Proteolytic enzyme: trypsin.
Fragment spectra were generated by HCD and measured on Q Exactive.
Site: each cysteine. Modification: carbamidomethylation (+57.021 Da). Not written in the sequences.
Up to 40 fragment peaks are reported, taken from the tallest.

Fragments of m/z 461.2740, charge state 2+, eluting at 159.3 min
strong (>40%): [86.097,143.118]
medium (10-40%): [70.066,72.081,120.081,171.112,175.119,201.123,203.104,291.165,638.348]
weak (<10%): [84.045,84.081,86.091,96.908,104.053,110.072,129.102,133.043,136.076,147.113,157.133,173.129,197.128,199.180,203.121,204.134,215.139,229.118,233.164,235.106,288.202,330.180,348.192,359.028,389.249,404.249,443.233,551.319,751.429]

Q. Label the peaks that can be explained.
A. 147.113 -> y1 +K; 204.134 -> y2 +G; 291.165 -> y3 +S; 404.249 -> y4 +I; 551.319 -> y5 +F; 638.348 -> y6 +S; 751.429 -> y7 +L; 171.112 -> b2 +GL; 129.102 -> y1-18; 143.118 -> a2; 173.129 -> int. LS-28; 201.123 -> int. LS; 235.106 -> int. SF; 330.180 -> int. LSF-18; 348.192 -> int. LSF; 84.081 -> K-17 immonium; 86.097 -> L/I immonium; 120.081 -> F immonium

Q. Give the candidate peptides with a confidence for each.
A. GLLSFISGK
Confidence in the match: 99%
Lower-ranked matches: none found